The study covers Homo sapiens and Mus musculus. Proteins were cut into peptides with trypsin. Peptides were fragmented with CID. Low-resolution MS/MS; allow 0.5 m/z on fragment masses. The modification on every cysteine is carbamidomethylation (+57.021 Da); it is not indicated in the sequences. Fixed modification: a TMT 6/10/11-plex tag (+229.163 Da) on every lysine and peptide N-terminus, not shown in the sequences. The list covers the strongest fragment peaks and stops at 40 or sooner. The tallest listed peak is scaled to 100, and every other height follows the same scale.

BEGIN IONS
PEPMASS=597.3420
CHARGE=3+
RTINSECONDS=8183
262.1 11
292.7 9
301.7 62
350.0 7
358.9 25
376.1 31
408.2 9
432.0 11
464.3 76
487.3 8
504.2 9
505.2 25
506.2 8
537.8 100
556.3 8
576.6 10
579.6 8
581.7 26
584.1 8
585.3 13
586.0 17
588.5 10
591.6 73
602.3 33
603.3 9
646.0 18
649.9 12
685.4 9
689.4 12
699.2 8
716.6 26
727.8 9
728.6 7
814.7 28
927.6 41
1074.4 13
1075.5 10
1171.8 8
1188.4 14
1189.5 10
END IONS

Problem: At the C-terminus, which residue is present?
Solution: It is lysine (K).

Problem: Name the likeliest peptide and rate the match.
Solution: QVVEEIFNPEK (prob. 99%)

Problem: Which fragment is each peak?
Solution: 301.7 (y3++) | 358.9 (y4++) | 376.1 (y1) | 408.2 (b5++) | 432.0 (y5++) | 464.3 (b6++) | 487.3 (y2-H2O) | 505.2 (y2) | 506.2 (y2 13C) | 537.8 (b7++) | 556.3 (b3) | 585.3 (y3-NH3) | 586.0 (b8-H2O++) | 591.6 (precursor-H2O+++) | 602.3 (y3) | 603.3 (y3 13C) | 685.4 (b4) | 716.6 (y4 or y10++) | 927.6 (b6) | 1074.4 (b7) | 1075.5 (b7 13C)

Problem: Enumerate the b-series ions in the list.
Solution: b3, b4, b5, b6 and b7.

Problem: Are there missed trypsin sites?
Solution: None present.

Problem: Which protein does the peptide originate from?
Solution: Sec1 family domain-containing protein 2 (Scfd2, Q8BTY8, Mus musculus), residues 578 to 588.

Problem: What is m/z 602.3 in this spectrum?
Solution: It is y3 at m/z 602.3: the last 3 residues (PEK), charge 1+.